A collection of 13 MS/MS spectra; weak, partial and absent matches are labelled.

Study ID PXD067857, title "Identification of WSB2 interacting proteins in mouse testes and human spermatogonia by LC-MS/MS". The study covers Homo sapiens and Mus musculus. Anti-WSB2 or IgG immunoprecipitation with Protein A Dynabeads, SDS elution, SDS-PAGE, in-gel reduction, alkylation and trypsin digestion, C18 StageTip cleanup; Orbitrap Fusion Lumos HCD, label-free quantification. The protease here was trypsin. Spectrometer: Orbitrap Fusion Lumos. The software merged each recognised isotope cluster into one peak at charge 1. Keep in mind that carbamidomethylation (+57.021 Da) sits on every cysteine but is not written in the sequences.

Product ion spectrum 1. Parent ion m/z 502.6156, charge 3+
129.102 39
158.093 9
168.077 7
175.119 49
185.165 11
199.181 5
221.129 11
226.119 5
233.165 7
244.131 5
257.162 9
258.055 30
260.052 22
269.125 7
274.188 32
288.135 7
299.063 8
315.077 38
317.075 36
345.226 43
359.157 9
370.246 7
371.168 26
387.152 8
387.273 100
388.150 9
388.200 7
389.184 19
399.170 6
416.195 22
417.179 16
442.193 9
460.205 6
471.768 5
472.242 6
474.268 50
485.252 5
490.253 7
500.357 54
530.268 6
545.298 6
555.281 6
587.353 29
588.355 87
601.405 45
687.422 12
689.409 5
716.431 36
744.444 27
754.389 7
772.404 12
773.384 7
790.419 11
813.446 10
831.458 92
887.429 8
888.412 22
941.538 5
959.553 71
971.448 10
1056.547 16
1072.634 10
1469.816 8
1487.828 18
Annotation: {"y1": 175.119, "y2": 274.188, "y3": 387.273, "y4": 500.357, "y5": 601.405, "y6": 716.431, "y7": 831.458, "y8": 959.553, "y9": 1072.634, "y2-NH3": 257.162, "y3-NH3": 370.246, "y7-H2O": 813.446, "y8-H2O": 941.538, "y8-NH3++": 471.768, "b2-H2O": 168.077, "b3-H2O": 269.125, "b4-H2O": 416.195, "b4-NH3": 417.179, "b7-H2O": 772.404, "b7-NH3": 773.384, "b8-H2O": 887.429, "b8-NH3": 888.412, "a2": 158.093, "KD internal": 244.131, "KDD internal": 359.157, "KDDT internal": 460.205, "IKDD internal": 472.242}
Sequence: QGTFIKDDTLLVR (99%)
Elemental formula: C67H112N18O21
Precursor mass error: +0.0 ppm
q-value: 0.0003
From protein: TNF receptor-associated factor 6 (Traf6, P70196)
Taxon: Mus musculus

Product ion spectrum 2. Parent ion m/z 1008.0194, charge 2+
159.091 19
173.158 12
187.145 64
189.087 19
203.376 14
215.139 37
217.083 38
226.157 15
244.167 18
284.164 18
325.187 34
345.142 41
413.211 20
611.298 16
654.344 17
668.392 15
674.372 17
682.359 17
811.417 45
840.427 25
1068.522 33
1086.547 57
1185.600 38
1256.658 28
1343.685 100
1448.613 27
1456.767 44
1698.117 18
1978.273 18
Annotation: {"y6": 674.372, "y7": 811.417, "y10": 1086.547, "y11": 1185.600, "y12": 1256.658, "y13": 1343.685, "y14": 1456.767, "b2": 215.139, "y10-H2O": 1068.522, "b3-H2O": 284.164, "b4-H2O": 413.211, "b6-H2O": 654.344, "a2": 187.145, "TS internal": 189.087, "SE internal": 217.083, "SEQ internal": 345.142}
Sequence: TLSEQLSAVTSSHAVEVEK (90%)
Elemental formula: C85H143N23O33
Precursor mass error: +1.2 ppm
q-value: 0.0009
From protein: Unconventional myosin-Vb (Myo5b, P21271)
Taxon: Mus musculus

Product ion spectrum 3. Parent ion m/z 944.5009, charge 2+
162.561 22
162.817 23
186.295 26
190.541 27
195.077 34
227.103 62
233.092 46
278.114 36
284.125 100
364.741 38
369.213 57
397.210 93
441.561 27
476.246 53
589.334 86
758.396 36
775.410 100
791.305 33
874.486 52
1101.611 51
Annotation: {"y4": 476.246, "y5": 589.334, "y6": 775.410, "y7": 874.486, "y9": 1101.611, "b2": 278.114, "y6-NH3": 758.396, "PE internal": 227.103, "PEG internal": 284.125, "PEGL internal": 397.210}
Sequence: YNPEGLLNLVWLNNTK (90%)
Elemental formula: C87H134N22O25
Precursor mass error: -1.0 ppm
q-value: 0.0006

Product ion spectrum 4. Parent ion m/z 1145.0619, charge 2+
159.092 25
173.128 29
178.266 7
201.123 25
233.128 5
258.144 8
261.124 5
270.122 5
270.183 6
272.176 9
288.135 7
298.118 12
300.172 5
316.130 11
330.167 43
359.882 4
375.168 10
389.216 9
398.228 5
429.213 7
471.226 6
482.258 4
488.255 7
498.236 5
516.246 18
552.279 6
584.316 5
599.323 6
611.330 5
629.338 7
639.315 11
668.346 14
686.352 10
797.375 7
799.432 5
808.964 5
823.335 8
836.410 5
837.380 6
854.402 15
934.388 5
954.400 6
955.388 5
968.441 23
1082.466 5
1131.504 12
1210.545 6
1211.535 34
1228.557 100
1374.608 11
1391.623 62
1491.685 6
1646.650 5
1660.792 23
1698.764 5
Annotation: {"y3": 389.216, "y4": 552.279, "y5": 639.315, "y7": 797.375, "y8": 854.402, "y9": 968.441, "y10": 1131.504, "y11": 1228.557, "y12": 1391.623, "y15": 1660.792, "b2": 201.123, "b3": 330.167, "b4": 516.246, "b5": 629.338, "b6": 686.352, "b7": 799.432, "y2-NH3": 258.144, "y8-NH3": 837.380, "y11-H2O": 1210.545, "y11-NH3": 1211.535, "y12-NH3": 1374.608, "b4-H2O": 498.236, "b5-H2O": 611.330, "b6-H2O": 668.346, "a2": 173.128, "YP-CO internal": 233.128, "YP internal": 261.124, "GLV internal": 270.183, "WI-CO internal": 272.176, "EW-CO internal": 288.135, "EW-H2O internal": 298.118, "WI internal": 300.172, "EW internal": 316.130, "PYN internal": 375.168, "LEW internal": 429.213, "imm. W": 159.092}
Sequence: SLEWIGLVYPYNGGTSYNQK (99%)
Elemental formula: C106H153N25O32
Precursor mass error: -0.9 ppm
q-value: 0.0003
From protein: Immunoglobulin heavy variable 1-36 (Ighv1-36, A0A0A6YXT2)
Taxon: Mus musculus

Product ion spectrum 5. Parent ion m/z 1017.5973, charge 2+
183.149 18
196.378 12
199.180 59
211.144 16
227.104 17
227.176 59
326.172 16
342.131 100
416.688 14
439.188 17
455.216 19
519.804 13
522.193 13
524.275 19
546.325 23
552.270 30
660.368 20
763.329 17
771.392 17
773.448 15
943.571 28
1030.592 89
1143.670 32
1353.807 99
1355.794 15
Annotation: {"y5": 546.325, "y6": 660.368, "y7": 773.448, "y9": 943.571, "y10": 1030.592, "y11": 1143.670, "y13": 1353.807, "b2": 227.176, "a2": 199.180, "LP-CO internal": 183.149, "LP internal": 211.144, "PE internal": 227.104, "DPL internal": 326.172, "PED internal": 342.131, "LPED internal": 455.216, "PEDPL internal": 552.270}
Sequence: LLLPEDPLISGLLNSQALK (90%)
Elemental formula: C93H160N22O28
Precursor mass error: +1.4 ppm
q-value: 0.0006
From protein: Fatty acid synthase (Fasn, P19096)
Taxon: Mus musculus

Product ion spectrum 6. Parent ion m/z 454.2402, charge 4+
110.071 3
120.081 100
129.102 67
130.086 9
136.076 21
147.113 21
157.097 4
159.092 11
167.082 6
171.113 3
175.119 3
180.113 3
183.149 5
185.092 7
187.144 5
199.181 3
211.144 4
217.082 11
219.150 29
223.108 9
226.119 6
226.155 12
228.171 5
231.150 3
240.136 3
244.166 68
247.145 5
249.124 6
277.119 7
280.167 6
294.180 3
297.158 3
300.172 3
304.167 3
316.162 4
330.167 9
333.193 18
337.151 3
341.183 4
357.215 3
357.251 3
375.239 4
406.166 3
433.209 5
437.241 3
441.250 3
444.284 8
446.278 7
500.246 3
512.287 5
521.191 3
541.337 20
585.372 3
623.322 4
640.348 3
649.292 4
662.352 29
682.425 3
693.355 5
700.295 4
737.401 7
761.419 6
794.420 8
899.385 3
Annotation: {"y1": 147.113, "y2": 244.166, "y3": 357.251, "y4": 444.284, "y5": 541.337, "b2": 228.171, "b3": 375.239, "y1-H2O": 129.102, "y1-NH3": 130.086, "y2-H2O": 226.155, "b2-NH3": 211.144, "PS-CO internal": 157.097, "PS-H2O internal": 167.082, "PS internal": 185.092, "FE-CO internal": 249.124, "FE internal": 277.119, "FEED internal": 521.191, "imm. F": 120.081, "imm. Y": 136.076}
Sequence: VKFEEDKSYFPSIPK (99%)
Elemental formula: C86H128N18O25
Precursor mass error: +1.0 ppm
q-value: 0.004

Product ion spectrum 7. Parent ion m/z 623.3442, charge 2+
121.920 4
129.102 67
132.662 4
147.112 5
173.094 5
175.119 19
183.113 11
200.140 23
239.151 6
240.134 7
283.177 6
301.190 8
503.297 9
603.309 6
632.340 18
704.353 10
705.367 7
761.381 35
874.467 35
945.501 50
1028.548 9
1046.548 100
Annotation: {"y1": 175.119, "y4": 503.297, "y5": 632.340, "y6": 761.381, "y7": 874.467, "y8": 945.501, "y9": 1046.548, "b2": 200.140, "b3": 301.190, "y9-H2O": 1028.548, "b2-NH3": 183.113, "b3-H2O": 283.177, "TA internal": 173.094}
Sequence: AKTALEEQLSR (99%)
Elemental formula: C52H92N16O19
Precursor mass error: +1.1 ppm
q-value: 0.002

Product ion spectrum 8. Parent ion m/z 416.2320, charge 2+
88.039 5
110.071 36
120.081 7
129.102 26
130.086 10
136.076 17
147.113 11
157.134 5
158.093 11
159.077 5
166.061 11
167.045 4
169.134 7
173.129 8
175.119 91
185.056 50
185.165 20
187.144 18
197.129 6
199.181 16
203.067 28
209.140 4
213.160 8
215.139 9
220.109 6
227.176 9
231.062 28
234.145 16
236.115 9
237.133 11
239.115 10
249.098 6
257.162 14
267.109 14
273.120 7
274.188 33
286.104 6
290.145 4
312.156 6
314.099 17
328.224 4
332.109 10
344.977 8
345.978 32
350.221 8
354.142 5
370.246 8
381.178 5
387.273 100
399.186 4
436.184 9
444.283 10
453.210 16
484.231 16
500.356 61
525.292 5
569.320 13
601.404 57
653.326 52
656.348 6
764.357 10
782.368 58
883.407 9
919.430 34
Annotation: {"y1": 175.119, "y2": 274.188, "y3": 387.273, "y4": 500.356, "y5": 601.404, "b2": 231.062, "b3": 332.109, "y1-NH3": 158.093, "y2-NH3": 257.162, "y3-NH3": 370.246, "b3-H2O": 314.099, "a1": 88.039, "a2": 203.067, "LV-CO internal": 185.165, "TL-CO internal": 187.144, "TL-H2O internal": 197.129, "LL-CO internal": 199.181, "LV internal": 213.160, "TL internal": 215.139, "LL internal": 227.176, "TLL internal": 328.224}
Sequence: DDTLLVR (99%)
Elemental formula: C35H62N10O13
Precursor mass error: -0.4 ppm
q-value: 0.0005

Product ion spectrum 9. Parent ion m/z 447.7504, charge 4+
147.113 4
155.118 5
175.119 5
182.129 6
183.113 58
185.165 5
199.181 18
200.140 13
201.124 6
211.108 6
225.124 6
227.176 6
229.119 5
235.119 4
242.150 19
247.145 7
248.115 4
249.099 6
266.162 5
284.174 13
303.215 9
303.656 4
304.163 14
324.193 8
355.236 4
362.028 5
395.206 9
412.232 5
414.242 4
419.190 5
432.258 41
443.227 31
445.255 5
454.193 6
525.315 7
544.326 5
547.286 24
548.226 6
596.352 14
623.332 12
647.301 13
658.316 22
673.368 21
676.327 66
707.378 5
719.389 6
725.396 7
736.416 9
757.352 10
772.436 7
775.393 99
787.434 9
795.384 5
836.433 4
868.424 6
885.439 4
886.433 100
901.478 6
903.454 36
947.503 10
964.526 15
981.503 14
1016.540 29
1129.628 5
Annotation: {"y1": 147.113, "y2": 284.174, "y3": 412.232, "y4": 525.315, "y5": 596.352, "y6": 725.396, "b5": 623.332, "b6": 736.416, "b8": 964.526, "y2-H2O": 266.162, "y3-NH3": 395.206, "y6-H2O": 707.378, "b5-NH3++": 303.656, "b6-NH3": 719.389, "b8-NH3": 947.503}
Sequence: KYPPHLVEVEAIQHK (90%)
Elemental formula: C83H130N22O22
Precursor mass error: -0.3 ppm
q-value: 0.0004

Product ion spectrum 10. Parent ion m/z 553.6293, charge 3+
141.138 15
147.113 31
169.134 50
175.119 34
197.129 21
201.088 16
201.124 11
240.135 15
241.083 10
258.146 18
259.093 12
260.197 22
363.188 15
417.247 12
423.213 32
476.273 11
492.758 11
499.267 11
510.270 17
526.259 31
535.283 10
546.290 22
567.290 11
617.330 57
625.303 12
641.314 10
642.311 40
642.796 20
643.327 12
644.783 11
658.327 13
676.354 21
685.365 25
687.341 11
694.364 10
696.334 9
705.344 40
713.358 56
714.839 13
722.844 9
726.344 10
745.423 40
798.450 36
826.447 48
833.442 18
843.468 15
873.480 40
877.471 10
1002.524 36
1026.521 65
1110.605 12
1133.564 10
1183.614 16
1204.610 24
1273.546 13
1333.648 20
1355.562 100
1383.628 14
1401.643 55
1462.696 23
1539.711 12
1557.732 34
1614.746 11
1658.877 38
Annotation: {"y1": 147.113, "y3": 363.188, "y4": 476.273, "y6": 705.344, "y7": 833.442, "b5": 642.311, "b6": 713.358, "b7": 826.447, "b10": 1183.614, "y2-H2O": 258.146, "y6-H2O": 687.341, "y12-H2O++": 685.365, "b5-NH3": 625.303, "b6-NH3": 696.334, "a7": 798.450, "parent": 1658.877}
Sequence: DRELQALKNDLSEK (99%)
Elemental formula: C69H119N21O26
Precursor mass error: +1.5 ppm
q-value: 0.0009
From protein: Coiled-coil domain-containing protein 160 (Ccdc160, Q3UYG1)
Taxon: Mus musculus

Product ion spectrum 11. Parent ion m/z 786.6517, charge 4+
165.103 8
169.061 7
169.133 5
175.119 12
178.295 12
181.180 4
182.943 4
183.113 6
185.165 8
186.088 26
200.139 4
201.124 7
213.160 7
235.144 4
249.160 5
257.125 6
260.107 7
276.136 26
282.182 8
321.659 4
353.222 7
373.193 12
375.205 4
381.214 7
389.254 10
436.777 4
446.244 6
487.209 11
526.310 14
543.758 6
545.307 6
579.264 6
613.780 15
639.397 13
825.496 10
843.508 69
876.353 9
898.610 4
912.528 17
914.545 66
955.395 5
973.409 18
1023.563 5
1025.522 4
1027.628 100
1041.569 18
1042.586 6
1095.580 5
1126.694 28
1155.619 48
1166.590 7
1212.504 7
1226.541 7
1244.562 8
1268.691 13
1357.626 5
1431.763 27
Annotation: {"y1": 175.119, "y3": 389.254, "y4": 526.310, "y5": 639.397, "y7": 825.496, "y8": 912.528, "y9": 1041.569, "y10": 1155.619, "y11": 1268.691, "y12": 1431.763, "b2": 186.088, "b3": 257.125, "y9-H2O": 1023.563, "b2-NH3": 169.061, "b11-NH3": 1212.504}
Sequence: ANAPSCDRLEDLASLVYLNESSVLHTLR (90%)
Elemental formula: C134H219N39O46S
Precursor mass error: +1.9 ppm
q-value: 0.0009

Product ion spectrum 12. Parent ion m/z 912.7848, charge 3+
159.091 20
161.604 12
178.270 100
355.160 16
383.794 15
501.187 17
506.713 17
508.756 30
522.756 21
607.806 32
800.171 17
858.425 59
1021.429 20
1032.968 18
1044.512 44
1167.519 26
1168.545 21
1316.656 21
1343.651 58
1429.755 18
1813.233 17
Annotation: {"y11": 1167.519, "b8": 858.425, "b9": 1044.512, "b9++": 522.756, "b11++": 607.806, "b12": 1343.651, "imm. W": 159.091}
Sequence: [-17.0265]-QRPGHGLEWIGEILPGSGTTNYNEK (60%)

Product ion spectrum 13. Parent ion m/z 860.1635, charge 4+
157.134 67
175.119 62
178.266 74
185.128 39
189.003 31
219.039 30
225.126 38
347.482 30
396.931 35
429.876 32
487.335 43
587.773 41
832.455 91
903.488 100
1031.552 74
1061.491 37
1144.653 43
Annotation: {"y1": 175.119, "y4": 487.335, "y7": 832.455, "y8": 903.488, "y9": 1031.552, "b2": 185.128, "a2": 157.134}
Sequence: ALETQM[+15.9949]EEMKTQLEELEDELQATEDAKLR (45%); else ALETQMEEM[+15.9949]KTQLEELEDELQATEDAKLR (45%)
These differ only in where the modification sits.